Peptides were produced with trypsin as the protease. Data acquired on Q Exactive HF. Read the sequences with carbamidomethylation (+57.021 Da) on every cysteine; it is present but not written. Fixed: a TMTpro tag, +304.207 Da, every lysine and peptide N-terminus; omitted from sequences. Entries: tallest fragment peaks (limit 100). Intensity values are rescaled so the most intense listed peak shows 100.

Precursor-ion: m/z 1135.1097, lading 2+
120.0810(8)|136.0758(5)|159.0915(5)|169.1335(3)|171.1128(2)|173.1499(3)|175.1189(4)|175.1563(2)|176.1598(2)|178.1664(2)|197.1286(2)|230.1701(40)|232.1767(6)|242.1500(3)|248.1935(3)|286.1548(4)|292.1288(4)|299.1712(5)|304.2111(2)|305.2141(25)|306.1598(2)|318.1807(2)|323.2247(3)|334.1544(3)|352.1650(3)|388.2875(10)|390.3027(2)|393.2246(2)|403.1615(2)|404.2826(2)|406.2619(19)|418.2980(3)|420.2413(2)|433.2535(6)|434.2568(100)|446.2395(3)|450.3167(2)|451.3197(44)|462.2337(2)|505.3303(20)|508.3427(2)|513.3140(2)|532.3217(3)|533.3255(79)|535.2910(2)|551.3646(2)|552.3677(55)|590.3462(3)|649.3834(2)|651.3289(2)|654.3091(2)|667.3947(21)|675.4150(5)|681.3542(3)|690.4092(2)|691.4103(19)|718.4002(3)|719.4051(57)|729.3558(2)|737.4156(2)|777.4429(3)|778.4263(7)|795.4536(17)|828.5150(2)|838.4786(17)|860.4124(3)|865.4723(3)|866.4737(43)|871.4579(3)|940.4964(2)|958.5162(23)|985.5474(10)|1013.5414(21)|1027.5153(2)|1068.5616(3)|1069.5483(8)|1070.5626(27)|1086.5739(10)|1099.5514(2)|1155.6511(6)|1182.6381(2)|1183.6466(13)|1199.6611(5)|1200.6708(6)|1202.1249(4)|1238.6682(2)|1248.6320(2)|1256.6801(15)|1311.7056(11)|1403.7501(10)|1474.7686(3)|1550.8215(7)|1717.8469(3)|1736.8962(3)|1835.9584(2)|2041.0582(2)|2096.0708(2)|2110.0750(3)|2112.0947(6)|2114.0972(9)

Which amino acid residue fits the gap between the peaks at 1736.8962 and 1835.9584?
For a gap of 99.0622, the match is valine (V), with residue mass 99.0684.

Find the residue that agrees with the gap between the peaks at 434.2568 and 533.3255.
The two peaks differ by 99.0687; this matches valine (V), residue mass 99.0684.

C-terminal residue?
It is lysine (K).

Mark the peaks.
mz,ion
451.3197,y1 +K
552.3677,y2 +T
667.3947,y3 +D
795.4536,y4 +Q
958.5162,y5 +Y
1086.5739,y6 +Q
1199.6611,y7 +L
1256.6801,y8 +G
1403.7501,y9 +F
1550.8215,y10 +F
1736.8962,y11 +W
1835.9584,y12 +V
434.2568,b1 +E
533.3255,b2 +V
719.4051,b3 +W
866.4737,b4 +F
1013.5414,b5 +F
1070.5626,b6 +G
1183.6466,b7 +L
1311.7056,b8 +Q
1474.7686,b9 +Y
1717.8469,b11 +QD
649.3834,y3-18
777.4429,y4-18
778.4263,y4-17
1068.5616,y6-18
1069.5483,y6-17
1182.6381,y7-17
1238.6682,y8-18
406.2619,a1
505.3303,a2
691.4103,a3
838.4786,a4
985.5474,a5
1155.6511,a7
171.1128,int(GL)
242.1500,int(LQ)
286.1548,int(VW)
292.1288,int(QY)
299.1712,int(GLQ)
306.1598,int(WF-28)
318.1807,int(FGL)
334.1544,int(WF)
352.1650,int(FFG)
446.2395,int(FGLQ)
462.2337,int(GLQY)
120.0810,imm F
136.0758,imm Y
159.0915,imm W
305.2141,intact tag
1200.6708,y7 M+1

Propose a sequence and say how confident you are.
EVWFFGLQYQDTK
How sure: very high, 99%

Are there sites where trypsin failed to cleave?
No.

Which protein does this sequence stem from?
Moesin (Msn, P26041), residues 41 to 53.